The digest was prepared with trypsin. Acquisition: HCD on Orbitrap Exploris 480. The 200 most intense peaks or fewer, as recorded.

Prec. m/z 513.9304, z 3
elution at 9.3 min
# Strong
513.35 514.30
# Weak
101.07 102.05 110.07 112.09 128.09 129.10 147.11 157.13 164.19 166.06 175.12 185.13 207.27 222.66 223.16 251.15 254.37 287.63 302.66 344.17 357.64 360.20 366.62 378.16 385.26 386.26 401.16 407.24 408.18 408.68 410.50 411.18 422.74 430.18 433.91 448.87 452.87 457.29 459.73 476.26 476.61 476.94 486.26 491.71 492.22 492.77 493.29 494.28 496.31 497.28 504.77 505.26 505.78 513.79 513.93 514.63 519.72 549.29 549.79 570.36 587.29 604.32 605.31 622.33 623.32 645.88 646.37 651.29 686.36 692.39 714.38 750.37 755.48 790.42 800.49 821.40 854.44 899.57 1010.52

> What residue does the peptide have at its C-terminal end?
It is arginine (R).

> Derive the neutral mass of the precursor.
It comes to 1538.769 Da, via (m/z − 1.00728) × 3.

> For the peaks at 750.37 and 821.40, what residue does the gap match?
That is a gap of 71.03, so it matches alanine (A) (residue mass 71.04).

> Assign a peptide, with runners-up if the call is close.
HLGVSQPAVSNQM(ox)R 99%

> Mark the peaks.
101.07: immonium Q
110.07: immonium H
112.09: immonium R-NH3
175.12: y1
223.16: a2
251.15: b2
302.66: b6-H2O 2+
360.20: b7 2+
407.24: b4
459.73: y8 2+
476.26: b5-H2O
494.28: b5
513.93: precursor 3+
587.29: y5-CH4SO
604.32: b6-H2O
605.31: b6-NH3
622.33: b6
651.29: y5
750.37: y6
790.42: b8
821.40: y7